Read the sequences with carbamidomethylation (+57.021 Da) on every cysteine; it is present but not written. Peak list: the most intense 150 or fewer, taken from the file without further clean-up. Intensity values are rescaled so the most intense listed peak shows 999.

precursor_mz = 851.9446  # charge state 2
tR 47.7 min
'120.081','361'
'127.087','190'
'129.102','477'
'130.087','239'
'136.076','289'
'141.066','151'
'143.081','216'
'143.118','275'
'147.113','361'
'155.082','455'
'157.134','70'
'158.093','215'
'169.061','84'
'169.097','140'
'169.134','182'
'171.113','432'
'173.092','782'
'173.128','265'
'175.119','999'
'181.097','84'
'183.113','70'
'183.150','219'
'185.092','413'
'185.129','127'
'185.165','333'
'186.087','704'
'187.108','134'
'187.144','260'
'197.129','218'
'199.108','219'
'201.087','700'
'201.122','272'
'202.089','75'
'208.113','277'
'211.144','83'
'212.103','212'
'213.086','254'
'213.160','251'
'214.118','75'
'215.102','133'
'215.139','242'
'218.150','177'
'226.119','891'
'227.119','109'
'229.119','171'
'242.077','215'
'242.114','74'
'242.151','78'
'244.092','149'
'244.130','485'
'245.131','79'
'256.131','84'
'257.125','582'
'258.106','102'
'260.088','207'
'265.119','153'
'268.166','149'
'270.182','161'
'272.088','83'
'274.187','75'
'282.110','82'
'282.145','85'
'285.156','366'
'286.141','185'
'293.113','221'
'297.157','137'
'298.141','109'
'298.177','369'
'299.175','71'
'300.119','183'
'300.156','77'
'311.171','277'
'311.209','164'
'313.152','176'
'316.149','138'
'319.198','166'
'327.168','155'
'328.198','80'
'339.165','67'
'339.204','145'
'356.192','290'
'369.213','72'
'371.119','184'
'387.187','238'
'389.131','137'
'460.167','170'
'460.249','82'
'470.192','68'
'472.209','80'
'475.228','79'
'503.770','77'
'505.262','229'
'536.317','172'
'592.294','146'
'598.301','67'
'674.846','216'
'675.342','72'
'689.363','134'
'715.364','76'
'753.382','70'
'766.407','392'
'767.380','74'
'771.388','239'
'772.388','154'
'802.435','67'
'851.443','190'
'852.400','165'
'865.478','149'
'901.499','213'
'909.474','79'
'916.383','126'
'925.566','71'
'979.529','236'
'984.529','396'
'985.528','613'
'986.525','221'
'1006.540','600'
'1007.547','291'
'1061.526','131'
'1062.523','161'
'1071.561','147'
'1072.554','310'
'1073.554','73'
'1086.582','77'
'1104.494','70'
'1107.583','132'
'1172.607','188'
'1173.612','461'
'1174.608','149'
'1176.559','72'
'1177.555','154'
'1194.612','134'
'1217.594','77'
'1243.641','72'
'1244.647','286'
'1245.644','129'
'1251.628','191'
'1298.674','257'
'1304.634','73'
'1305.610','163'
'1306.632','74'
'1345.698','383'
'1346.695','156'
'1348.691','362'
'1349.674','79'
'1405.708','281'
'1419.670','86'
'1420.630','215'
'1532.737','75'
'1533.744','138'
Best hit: [Acetyl]-AALGPGSQNVTEYVVR, very strong
Mods: acetylation on the N-terminus
Formula: C74H119N21O25
Monoisotopic mass: 1701.8686 Da
Error: +3.5 ppm
Backbone bonds with an ion: 12 of 15
Order not fixed by the main ion series: A1-A2, T11-E12, Y13-V14
Identified fragments: 136.076 [imm Y], 158.093 [y1-17], 175.119 [y1], 185.092 [b2], 270.182 [a3], 274.187 [y2], 298.177 [b3], 536.317 [y4], 674.846 [y12^2], 675.342 [y12^2+i], 766.407 [y6], 865.478 [y7], 979.529 [y8], 1107.583 [y9], 1194.612 [y10], 1251.628 [y11], 1348.691 [y12], 1405.708 [y13]
Probably co-isolated: AATITATSPGALWGLDR, charge 2, m/z 850.95; its peaks: 143.081 [b2], 244.130 [b3], 460.249 [y4], 984.529 [y9], 1071.561 [y10], 1172.607 [y11], 1243.641 [y12], 1298.674 [b14]

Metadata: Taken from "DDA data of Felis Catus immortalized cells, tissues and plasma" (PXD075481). Sampled organism(s): Felis catus. Sample conditions: material: brain tissue; health: healthy. Peptides were produced with trypsin as the protease. Recorded with HCD fragmentation (instrument: Q Exactive HF).